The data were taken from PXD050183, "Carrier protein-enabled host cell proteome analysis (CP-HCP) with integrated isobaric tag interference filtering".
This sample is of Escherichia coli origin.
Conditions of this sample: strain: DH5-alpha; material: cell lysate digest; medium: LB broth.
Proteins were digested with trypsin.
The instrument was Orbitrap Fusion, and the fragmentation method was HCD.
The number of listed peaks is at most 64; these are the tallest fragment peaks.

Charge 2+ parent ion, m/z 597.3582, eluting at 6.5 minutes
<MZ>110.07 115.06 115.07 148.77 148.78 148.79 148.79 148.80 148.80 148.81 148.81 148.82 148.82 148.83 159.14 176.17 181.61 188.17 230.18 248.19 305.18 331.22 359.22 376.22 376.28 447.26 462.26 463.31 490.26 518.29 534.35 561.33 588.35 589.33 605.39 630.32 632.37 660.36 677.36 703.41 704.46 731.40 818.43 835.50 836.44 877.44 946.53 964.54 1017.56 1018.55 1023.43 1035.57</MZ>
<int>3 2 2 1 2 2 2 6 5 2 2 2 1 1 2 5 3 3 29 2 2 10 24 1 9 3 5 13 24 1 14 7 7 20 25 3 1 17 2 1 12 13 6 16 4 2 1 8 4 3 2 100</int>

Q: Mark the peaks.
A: {"376.28": "y1", "463.31": "y2", "534.35": "y3", "605.39": "y4", "704.46": "y5", "835.50": "y6", "359.22": "b1", "490.26": "b2", "589.33": "b3", "660.36": "b4", "731.40": "b5", "818.43": "b6", "331.22": "a1", "462.26": "a2", "561.33": "a3", "632.37": "a4", "703.41": "a5", "588.35": "parent-H2O++"}

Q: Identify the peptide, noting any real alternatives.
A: [+229.1629]-EMVAASK[+229.1629]
Confidence in the match: 99%

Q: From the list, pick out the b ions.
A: b1, b2, b3, b4, b5 and b6.

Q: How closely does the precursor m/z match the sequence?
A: That is an error of +10.6 ppm, since the calculated m/z is 597.3518.

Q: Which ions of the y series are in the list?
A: y1, y2, y3, y4, y5 and y6.

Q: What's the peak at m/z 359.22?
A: Ion: b1. m/z: 359.22. Corresponds to the first residue (E), charge 1+.